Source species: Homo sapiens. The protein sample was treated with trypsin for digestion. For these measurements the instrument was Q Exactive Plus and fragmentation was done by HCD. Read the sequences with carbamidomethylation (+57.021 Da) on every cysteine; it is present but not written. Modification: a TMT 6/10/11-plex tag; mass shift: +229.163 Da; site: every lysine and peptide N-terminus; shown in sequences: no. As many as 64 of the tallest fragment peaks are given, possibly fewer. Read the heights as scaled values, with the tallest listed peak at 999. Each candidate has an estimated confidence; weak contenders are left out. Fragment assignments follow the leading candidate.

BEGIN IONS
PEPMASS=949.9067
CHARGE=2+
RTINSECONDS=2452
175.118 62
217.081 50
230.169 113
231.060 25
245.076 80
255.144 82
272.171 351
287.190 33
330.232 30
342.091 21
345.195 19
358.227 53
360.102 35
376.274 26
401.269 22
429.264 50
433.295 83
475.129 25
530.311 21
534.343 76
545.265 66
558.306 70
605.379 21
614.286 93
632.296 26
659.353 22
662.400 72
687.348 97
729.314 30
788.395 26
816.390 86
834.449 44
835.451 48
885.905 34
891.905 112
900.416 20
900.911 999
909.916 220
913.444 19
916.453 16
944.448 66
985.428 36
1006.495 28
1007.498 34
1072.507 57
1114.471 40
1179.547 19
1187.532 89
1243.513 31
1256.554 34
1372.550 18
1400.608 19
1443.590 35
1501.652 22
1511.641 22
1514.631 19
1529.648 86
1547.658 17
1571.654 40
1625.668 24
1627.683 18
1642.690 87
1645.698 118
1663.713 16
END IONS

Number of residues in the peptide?
A total of 15 residues.

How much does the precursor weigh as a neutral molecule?
It is 1897.799 Da, since (m/z − 1.00728) × 2 gives that value.

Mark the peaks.
- y1 +R, 175.118
- y2 +P, 272.171
- y5 +GSE, 545.265
- b1 +G, 287.190
- b2 +A, 358.227
- b3 +A, 429.264
- b4 +E, 558.306
- b5 +E, 687.348
- b6 +E, 816.390
- b7 +Q, 944.448
- b8 +Q, 1072.507
- b9 +D, 1187.532
- y2-NH3, 255.144
- y6-H3PO4, 614.286
- y7-H3PO4, 729.314
- y9-H3PO4, 985.428
- y10-H3PO4, 1114.471
- y11-H3PO4, 1243.513
- y12-H3PO4, 1372.550
- y13-H3PO4, 1443.590
- y14-H3PO4, 1514.631
- b10-H3PO4, 1256.554
- b12-H3PO4, 1400.608
- b13-H3PO4, 1529.648
- a2, 330.232
- a3, 401.269
- a4, 530.311
- a5, 659.353
- a6, 788.395
- a7, 916.453
- precursor-H3PO4^2+, 900.911
- int. SE, 217.081
- tag ion, 230.169

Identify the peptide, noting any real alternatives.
{"GAAEEEQQDS[Phospho]GSEPR": 0.95}

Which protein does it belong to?
Probable ATP-dependent RNA helicase DDX41 (DDX41, Q9UJV9), residues 57 to 71.

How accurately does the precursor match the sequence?
m/z calculated: 949.9020. Resulting error: +5.0 ppm.

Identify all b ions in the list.
b1, b2, b3, b4, b5, b6, b7, b8 and b9.